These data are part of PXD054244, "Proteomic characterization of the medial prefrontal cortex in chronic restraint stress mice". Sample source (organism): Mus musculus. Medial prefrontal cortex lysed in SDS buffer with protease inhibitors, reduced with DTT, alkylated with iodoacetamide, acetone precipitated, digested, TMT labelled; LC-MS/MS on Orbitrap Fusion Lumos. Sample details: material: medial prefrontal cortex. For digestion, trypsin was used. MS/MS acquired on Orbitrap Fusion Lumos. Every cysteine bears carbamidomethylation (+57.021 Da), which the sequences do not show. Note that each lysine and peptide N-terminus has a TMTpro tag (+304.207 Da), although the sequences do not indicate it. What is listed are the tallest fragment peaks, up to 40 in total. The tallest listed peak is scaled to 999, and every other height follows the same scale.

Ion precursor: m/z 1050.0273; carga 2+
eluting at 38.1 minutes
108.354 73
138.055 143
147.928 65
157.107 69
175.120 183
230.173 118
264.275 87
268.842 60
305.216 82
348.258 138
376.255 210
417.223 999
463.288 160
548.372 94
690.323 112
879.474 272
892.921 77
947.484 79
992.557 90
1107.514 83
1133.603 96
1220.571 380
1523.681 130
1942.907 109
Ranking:
1. ASLSTDICSGLASDGGGAR	fairly high, 90%
Mods: only the fixed ones
Theoretical neutral mass: 2098.0285 Da
Precursor mass error: +5.5 ppm
Intensity explained: 75%
From protein: Serine/threonine-protein kinase WNK2 (Wnk2, Q3UH66)
Protein positions: 1950-1968
Measured neutral mass: 2098.040 Da
Residues whose order the peaks leave open: S4-D6, C8-L11, A12-D14, G15-A18
Annotation: y1-18 at 157.107, y1 at 175.120, cleaved tag at 305.216, a1 at 348.258, b1 at 376.255, y5 at 417.223, b2 at 463.288, a3 at 548.372, y8 at 690.323, b6 at 879.474, b7 at 992.557, y13 at 1220.571, y16 at 1523.681